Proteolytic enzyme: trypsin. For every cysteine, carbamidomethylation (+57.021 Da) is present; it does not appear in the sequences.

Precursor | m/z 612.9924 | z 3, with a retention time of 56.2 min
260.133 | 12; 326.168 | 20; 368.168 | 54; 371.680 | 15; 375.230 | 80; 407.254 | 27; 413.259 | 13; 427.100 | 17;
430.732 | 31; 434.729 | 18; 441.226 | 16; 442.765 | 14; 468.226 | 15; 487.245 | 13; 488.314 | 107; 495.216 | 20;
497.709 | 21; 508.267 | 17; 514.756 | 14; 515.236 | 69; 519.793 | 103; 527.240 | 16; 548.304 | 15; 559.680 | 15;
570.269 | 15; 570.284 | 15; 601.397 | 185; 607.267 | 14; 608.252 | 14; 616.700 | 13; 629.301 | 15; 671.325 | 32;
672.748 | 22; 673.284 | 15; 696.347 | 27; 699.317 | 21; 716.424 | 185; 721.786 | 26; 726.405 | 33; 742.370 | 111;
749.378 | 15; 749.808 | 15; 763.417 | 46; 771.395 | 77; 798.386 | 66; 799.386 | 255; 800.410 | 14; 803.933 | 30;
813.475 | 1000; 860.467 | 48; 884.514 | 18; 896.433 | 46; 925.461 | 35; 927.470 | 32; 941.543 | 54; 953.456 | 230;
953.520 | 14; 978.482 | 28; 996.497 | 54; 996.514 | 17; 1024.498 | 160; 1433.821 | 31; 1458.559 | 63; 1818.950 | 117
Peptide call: MVHFVGAGPGAPDLITVR
Probability: 99%
Runners-up: none in contention
Elemental formula: C83H133N23O22S
Mass error: -8.8 ppm
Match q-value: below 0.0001
Neutral mass: 1835.955 Da
Ions assigned:
375.23	y3
488.31	y4
601.40	y5
716.42	y6
813.48	y7
884.51	y8
442.77	y8^2
941.54	y9
519.79	y10^2
548.30	y11^2
803.93	y16^2
368.17	b3
515.24	b4
671.33	b6
742.37	b7
371.68	b7^2
799.39	b8
896.43	b9
953.46	b10
1024.50	b11
726.41	y15-H2O^2
468.23	b10-H2O^2
487.25	a4
771.40	a8
925.46	a10
996.50	a11
326.17	int. PDL